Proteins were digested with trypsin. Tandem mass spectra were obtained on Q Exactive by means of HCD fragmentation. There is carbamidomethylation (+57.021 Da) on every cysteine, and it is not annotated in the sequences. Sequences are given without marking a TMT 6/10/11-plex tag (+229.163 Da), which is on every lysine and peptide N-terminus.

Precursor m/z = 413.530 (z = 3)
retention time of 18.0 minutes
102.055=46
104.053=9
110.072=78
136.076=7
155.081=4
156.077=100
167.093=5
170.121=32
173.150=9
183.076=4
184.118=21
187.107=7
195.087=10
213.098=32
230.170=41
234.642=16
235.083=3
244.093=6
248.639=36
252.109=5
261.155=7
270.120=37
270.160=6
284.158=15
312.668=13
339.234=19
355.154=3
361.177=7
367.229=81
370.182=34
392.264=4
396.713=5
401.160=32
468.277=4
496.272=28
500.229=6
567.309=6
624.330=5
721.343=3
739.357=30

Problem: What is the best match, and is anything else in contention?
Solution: HEAGDVMGGH
Confidence: near certain

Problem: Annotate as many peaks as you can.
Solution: 156.077 (y1), 213.098 (y2), 270.120 (y3), 401.160 (y4), 500.229 (y5), 367.229 (b1), 184.118 (b1++), 496.272 (b2), 248.639 (b2++), 567.309 (b3), 284.158 (b3++), 624.330 (b4), 312.668 (b4++), 739.357 (b5), 370.182 (b5++), 195.087 (y2-H2O), 252.109 (y3-H2O), 721.343 (b5-H2O), 361.177 (b5-H2O++), 339.234 (a1), 468.277 (a2), 244.093 (internal-AGD), 102.055 (imm. E), 104.053 (imm. M), 110.072 (imm. H), 230.170 (cleaved tag)

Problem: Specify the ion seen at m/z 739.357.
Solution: At m/z 739.357 the ion is b5, which denotes the first 5 residues (HEAGD), charge 1+.

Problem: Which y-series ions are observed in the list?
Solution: y1, y2, y3, y4 and y5.

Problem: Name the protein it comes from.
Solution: Cathepsin B (Ctsb, P00787), residues 269 to 278.

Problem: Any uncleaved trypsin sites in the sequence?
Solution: Missed cleavages: none.